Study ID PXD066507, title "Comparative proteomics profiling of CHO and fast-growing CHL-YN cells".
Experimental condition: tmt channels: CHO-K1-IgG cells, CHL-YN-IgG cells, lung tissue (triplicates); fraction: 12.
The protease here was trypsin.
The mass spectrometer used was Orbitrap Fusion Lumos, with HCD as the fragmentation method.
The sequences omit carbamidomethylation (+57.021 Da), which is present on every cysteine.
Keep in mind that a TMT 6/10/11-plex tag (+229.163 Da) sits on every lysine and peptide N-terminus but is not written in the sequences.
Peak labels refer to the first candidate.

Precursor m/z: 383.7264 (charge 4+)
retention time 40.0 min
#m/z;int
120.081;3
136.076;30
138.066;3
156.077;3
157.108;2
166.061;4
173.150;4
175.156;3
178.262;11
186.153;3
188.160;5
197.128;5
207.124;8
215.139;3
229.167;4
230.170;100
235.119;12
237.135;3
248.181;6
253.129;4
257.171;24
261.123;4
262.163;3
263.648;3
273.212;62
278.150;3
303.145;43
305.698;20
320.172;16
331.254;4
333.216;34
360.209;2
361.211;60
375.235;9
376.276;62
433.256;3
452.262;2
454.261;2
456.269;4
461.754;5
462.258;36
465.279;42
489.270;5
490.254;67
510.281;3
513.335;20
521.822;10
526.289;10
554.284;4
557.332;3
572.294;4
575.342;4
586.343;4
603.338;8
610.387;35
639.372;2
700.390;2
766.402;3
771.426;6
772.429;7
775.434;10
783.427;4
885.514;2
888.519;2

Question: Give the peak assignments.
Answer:
230.170 → cleaved tag
490.254 → b2
376.276 → y1
361.211 → b1
465.279 → y5(2+)
462.258 → a2
610.387 → y3
333.216 → a1
136.076 → imm(Y)
257.171 → y2(2+)
513.335 → y2
305.698 → y3(2+)
320.172 → YR internal
235.119 → PH internal
521.822 → y6(2+)
375.235 → y4-NH3(2+)
207.124 → PH-CO internal
603.338 → b3
461.754 → b5(2+)
554.284 → YRPH internal
586.343 → y7(2+)
575.342 → a3
510.281 → b6(2+)
433.256 → IYR internal
766.402 → b4

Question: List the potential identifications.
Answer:
  MEIYRPHK, probability 99%

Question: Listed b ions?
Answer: b1, b2, b3, b4, b5 and b6.